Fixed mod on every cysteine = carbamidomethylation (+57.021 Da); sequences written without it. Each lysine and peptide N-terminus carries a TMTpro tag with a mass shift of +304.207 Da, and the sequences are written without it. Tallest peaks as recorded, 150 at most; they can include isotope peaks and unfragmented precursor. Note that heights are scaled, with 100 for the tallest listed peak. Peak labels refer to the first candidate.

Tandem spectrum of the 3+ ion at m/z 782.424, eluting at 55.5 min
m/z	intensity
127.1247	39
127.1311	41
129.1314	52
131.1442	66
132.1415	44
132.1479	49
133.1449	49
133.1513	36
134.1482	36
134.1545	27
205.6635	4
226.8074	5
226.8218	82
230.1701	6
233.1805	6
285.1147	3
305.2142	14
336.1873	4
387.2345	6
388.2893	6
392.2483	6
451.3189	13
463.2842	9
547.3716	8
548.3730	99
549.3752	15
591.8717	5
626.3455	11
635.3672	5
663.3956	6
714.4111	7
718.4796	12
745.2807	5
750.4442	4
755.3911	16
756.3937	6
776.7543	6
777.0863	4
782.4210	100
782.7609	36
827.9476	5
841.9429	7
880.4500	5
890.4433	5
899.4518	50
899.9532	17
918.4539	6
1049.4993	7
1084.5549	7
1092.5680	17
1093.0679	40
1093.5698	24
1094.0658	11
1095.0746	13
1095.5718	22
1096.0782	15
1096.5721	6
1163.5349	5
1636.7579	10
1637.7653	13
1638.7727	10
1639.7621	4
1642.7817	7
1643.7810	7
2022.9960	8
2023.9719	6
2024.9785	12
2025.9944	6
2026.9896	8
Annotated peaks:
mz,ion
127.1247,reporter ion
127.1311,reporter ion
129.1314,reporter ion
131.1442,reporter ion
132.1415,reporter ion
132.1479,reporter ion
133.1449,reporter ion
133.1513,reporter ion
134.1482,reporter ion
134.1545,reporter ion
305.2142,cleaved tag
392.2483,b1
451.3189,y1
463.2842,b2
548.3730,y2
549.3752,y2+i
591.8717,y5²⁺
626.3455,b3
635.3672,internal SKD
663.3956,y3
714.4111,y7²⁺
755.3911,b4
756.3937,b4+i
776.7543,prec-NH3³⁺
777.0863,prec-NH3³⁺+i
782.4210,prec³⁺
782.7609,prec³⁺+i
841.9429,b9²⁺
890.4433,b10-H2O²⁺
899.4518,b10²⁺
899.9532,b10²⁺+i
918.4539,b5
1049.4993,b6
1163.5349,b7
Peptide candidates: {"SAYEYMNSKDPK": "99%"}
Modified residues: only the fixed ones; Elemental formula: C86[13C]21H168N18[15N]6O31S; Calculated mass: 2344.2555 Da; Source protein: Adventurous gliding motility protein U (agmU, Q6MPL7); Protein's organism: Bdellovibrio bacteriovorus; Precursor neutral mass: 2344.250 Da; Order taken from the database: S8-K9

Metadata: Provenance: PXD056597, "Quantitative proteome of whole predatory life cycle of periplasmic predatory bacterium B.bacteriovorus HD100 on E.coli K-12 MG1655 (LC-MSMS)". Sampled organism(s): Bdellovibrio bacteriovorus HD100. Proteins were digested with trypsin. MS/MS acquired on Orbitrap Fusion Lumos.